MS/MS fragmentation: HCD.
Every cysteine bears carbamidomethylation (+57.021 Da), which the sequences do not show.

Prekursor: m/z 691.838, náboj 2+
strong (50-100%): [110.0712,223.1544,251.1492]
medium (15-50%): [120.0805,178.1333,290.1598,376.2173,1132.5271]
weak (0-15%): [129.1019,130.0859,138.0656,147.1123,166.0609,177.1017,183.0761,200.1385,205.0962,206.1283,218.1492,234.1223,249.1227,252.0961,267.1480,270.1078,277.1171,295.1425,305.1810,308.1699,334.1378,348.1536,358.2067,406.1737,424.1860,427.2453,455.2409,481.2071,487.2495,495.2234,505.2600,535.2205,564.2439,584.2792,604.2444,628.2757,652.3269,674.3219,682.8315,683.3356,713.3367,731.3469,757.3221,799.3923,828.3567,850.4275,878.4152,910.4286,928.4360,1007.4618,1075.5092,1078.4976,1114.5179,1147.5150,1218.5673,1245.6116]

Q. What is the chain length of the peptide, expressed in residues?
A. It contains 12 residues.

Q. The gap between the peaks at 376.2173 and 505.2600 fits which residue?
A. A residue mass of 129.0426, that of glutamate (E), matches the observed gap of 129.0427.

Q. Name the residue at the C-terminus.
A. Lysine (K)

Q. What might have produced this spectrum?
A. HLGFEFFEASAK 99%

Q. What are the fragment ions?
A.
147.1123,y1
218.1492,y2
305.1810,y3
376.2173,y4
505.2600,y5
652.3269,y6
799.3923,y7
928.4360,y8
1075.5092,y9
1132.5271,y10
1245.6116,y11
251.1492,b2
308.1699,b3
455.2409,b4
584.2792,b5
731.3469,b6
878.4152,b7
1007.4618,b8
1078.4976,b9
129.1019,y1-H2O
130.0859,y1-NH3
200.1385,y2-H2O
358.2067,y4-H2O
487.2495,y5-H2O
910.4286,y8-H2O
1114.5179,y10-H2O
290.1598,b3-H2O
713.3367,b6-H2O
495.2234,b8-H2O^2
1147.5150,b10-H2O
223.1544,a2
427.2453,a4
850.4275,a7
682.8315,precursor-H2O^2
177.1017,internal GF-CO
205.0962,internal GF
249.1227,internal FE-CO
267.1480,internal FF-CO
277.1171,internal FE
295.1425,internal FF
334.1378,internal GFE
348.1536,internal FEA
406.1737,internal FEF-H2O
424.1860,internal FEF
481.2071,internal GFEF
110.0712,imm. H
120.0805,imm. F
683.3356,precursor-H2O^2 isotope

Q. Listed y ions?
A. y1, y2, y3, y4, y5, y6, y7, y8, y9, y10 and y11.

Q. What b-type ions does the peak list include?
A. b2, b3, b4, b5, b6, b7, b8 and b9.

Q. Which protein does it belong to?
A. Ras-related protein Rab-3A (RAB3A, P20336), residues 156 to 167.

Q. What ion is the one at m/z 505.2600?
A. m/z 505.2600 is labelled y5, which refers to the last 5 residues (EASAK), charge 1+.